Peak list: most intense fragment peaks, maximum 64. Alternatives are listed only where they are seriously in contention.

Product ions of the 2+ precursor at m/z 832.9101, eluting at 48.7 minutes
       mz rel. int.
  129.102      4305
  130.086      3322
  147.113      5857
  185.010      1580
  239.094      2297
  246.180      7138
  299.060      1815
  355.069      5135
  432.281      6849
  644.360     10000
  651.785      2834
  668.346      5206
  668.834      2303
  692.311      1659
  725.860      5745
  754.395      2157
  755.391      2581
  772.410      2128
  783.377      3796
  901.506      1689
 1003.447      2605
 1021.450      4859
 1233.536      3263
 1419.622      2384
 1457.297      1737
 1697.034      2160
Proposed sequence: VDDGSGSFKQPDSVVK
Reliability: 0.99
Mods: none
Formula: C71H113N19O27
Monoisotopic mass: 1663.8053 Da
Explained intensity: 76%
Protein: Peptidoglycan glycosyltransferase (Penicillin-binding proteins 1A and 1B) (BATR1942_09020, A0ABN3ZBA4)
Protein positions: 649-664
Neutral mass: 1663.806 Da
Ions assigned: 129.102 -> y1-H2O; 130.086 -> y1-NH3; 147.113 -> y1; 246.180 -> y2; 432.281 -> y4; 644.360 -> y6; 651.785 -> b13-H2O++; 668.346 -> y13++; 725.860 -> y14++; 755.391 -> y7-NH3; 772.410 -> y7; 783.377 -> y15++; 1003.447 -> b10-H2O; 1021.450 -> b10; 1233.536 -> b12; 1419.622 -> b14

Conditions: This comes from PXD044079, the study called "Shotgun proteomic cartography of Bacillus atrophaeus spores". Sample organism: Bacillus atrophaeus ATCC 9372. Sample details: strain: ATCC 9372; material: spores; extract: SDS-PAGE single band, trypsin digest. Digestion was done with trypsin. The instrument was Q Exactive HF.